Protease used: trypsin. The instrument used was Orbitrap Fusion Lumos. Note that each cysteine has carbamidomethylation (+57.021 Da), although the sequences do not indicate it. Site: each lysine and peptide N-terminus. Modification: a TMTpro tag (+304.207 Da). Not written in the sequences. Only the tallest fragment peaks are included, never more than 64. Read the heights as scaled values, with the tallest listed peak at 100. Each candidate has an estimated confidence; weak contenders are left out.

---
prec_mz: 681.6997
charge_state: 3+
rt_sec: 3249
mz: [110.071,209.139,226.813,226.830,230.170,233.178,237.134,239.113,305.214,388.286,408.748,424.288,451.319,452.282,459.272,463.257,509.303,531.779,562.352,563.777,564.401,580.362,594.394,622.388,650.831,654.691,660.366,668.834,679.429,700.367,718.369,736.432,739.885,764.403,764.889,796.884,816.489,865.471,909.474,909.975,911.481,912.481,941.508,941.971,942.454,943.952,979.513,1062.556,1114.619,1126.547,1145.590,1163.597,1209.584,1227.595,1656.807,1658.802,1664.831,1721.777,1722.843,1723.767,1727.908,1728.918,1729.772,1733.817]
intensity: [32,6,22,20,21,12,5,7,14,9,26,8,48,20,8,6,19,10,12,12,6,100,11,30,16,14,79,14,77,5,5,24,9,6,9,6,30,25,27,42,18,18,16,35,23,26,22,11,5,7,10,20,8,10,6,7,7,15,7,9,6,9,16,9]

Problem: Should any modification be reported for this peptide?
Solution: Modified: yes (oxidation on M7).

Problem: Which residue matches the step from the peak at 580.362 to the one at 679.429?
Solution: The residue matching the gap of 99.067 is valine (V), residue mass 99.068.

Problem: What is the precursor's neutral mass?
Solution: 2042.077 Da, the result of (m/z minus 1.00728) times 3.

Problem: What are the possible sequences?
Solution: {"FGINENM[Oxidation]THVEK": "high"}

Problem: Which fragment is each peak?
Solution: y2 580.362, precursor-64(3+) 660.366, y3 679.429, y1 451.319, immonium H 110.071, b3 622.388, y4 816.489, y4(2+) 408.748, b5 865.471, b4 736.432, b6 979.513, b1 452.282, b8-64 1163.597, b2 509.303, cleaved tag 305.214, y2-18 562.352, b7-64 1062.556, a3 594.394, b8 1227.595, b8-18 1209.584, a1 424.288, y5(2+) 459.272, int(TH) 239.113, b7 1126.547, b11(2+) 796.884, int(HV-28) 209.139, int(HV) 237.134, y7-64 1114.619